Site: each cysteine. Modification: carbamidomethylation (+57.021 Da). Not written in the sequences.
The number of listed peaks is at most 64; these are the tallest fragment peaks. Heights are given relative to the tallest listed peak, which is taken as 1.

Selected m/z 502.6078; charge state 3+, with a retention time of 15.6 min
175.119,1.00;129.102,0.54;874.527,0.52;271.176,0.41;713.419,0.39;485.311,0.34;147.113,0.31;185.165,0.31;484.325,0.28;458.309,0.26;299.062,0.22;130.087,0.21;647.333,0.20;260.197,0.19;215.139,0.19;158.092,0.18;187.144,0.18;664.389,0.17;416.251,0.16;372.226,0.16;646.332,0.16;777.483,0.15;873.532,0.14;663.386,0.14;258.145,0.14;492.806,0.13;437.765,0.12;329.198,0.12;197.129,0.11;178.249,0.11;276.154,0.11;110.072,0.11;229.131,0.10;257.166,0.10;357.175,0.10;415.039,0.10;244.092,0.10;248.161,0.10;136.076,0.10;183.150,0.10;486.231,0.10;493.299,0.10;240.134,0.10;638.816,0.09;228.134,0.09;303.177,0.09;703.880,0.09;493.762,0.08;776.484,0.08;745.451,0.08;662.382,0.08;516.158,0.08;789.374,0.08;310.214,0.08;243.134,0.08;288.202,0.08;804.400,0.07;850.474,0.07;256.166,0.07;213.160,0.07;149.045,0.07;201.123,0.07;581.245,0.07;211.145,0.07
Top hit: VLNNSQHPISPATK
Confidence: 99%
Not ruled out: none in contention
Precursor mass error: +1.2 ppm | Explained intensity: 27% | Backbone bonds with an ion: 7 of 13 | Observed mass: 1504.802 Da | Stretches of unproven order: N3-Q6, P8-S10, P11-A12
Marked peaks:
  110.07 immonium H
  129.10 y1-H2O
  130.09 y1-NH3
  147.11 y1
  185.17 a2
  213.16 b2
  248.16 y2
  357.18 internal SPAT
  416.25 y4
  493.76 b9-NH3++
  638.82 y12-NH3++
  647.33 y12++
  703.88 y13++
  713.42 y7
  850.47 y8

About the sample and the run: Material from Moorella thermoacetica ATCC 39073 was analysed. The sample: strain: ATCC 39073. Peptides were generated by digestion with trypsin. The fragmentation method was HCD, and the measurements were made on Orbitrap Fusion Lumos.